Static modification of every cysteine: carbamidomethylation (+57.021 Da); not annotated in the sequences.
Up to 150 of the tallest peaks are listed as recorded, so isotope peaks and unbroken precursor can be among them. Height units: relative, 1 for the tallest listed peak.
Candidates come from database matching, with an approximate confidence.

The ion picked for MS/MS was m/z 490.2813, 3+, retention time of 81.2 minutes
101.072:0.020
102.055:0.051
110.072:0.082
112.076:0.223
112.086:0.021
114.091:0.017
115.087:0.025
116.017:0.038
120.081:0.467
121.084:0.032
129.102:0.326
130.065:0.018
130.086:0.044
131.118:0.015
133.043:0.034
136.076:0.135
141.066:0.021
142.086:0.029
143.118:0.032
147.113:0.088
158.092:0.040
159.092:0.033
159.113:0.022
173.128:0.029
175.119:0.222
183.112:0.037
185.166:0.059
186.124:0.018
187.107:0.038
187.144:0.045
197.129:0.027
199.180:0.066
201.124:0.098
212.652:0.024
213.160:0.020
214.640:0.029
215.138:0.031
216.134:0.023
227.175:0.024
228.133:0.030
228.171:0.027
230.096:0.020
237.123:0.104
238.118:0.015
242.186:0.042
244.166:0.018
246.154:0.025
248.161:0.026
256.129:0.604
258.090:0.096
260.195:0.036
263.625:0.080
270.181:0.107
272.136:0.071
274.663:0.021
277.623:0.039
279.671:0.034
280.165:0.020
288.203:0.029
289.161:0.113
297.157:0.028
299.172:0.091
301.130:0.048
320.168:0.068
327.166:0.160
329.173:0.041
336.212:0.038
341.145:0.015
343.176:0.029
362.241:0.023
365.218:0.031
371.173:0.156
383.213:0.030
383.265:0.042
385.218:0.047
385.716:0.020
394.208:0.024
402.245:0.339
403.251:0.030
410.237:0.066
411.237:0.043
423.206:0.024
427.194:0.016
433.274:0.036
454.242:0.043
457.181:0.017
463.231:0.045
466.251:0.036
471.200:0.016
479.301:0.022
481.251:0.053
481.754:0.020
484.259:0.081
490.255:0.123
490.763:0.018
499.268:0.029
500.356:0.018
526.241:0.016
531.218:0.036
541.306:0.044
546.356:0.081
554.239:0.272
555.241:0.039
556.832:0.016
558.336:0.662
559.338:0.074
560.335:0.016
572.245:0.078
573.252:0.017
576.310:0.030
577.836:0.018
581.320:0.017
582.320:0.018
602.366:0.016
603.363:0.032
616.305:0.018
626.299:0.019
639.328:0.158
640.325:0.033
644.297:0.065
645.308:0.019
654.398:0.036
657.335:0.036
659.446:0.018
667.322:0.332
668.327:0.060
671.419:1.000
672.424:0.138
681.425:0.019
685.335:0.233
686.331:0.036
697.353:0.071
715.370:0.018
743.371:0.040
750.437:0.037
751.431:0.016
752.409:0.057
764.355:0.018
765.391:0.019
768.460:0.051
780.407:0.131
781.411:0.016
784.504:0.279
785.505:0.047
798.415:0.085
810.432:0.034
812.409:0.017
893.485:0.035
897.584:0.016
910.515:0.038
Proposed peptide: EGKPCIIIK(+27.99)LNR (confidence 0.90)
Mods: formylation on K9 | Chemical formula: C64H113N19O18S | Protein: Sodium/potassium-transporting ATPase subunit beta-1 (Atp1b1, P14094)
Peak annotations: {"102.055": "a1", "112.086": "R-NH3 immonium", "133.043": "C(cam) immonium", "158.092": "y1-NH3", "175.119": "y1", "186.124": "internal-GK", "199.180": "internal-II-CO", "227.175": "internal-II", "228.133": "internal-LN", "230.096": "internal-PC-CO", "242.186": "internal-IK(+27.99)-CO", "258.090": "internal-PC", "270.181": "internal-IK(+27.99)", "272.136": "y2-NH3", "277.623": "b5-H2O++", "279.671": "y4++", "289.161": "y2", "297.157": "b3-H2O", "336.212": "y5++", "371.173": "internal-PCI", "383.265": "internal-IIK(+27.99)", "385.218": "y3-NH3", "394.208": "b4-H2O", "402.245": "y3", "403.251": "y3 13C", "484.259": "internal-PCII", "499.268": "internal-KPCI", "541.306": "y4-NH3", "554.239": "b5-H2O", "555.241": "b5-H2O 13C", "558.336": "y4", "559.338": "y4 13C", "572.245": "b5", "573.252": "b5 13C", "577.836": "y9++", "654.398": "y5-NH3", "657.335": "a6", "667.322": "b6-H2O", "668.327": "b6-H2O 13C", "671.419": "y5", "672.424": "y5 13C", "685.335": "b6", "780.407": "b7-H2O", "781.411": "b7-H2O 13C", "784.504": "y6", "785.505": "y6 13C", "798.415": "b7", "893.485": "b8-H2O", "897.584": "y7"}

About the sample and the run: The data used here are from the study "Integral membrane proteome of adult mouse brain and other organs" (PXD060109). In terms of species, the sample is from Mus musculus. Conditions of this sample: genotype: wild type; material: forebrain; extract: integral membrane fraction (carbonate-extracted); time: adult. Protease: trypsin.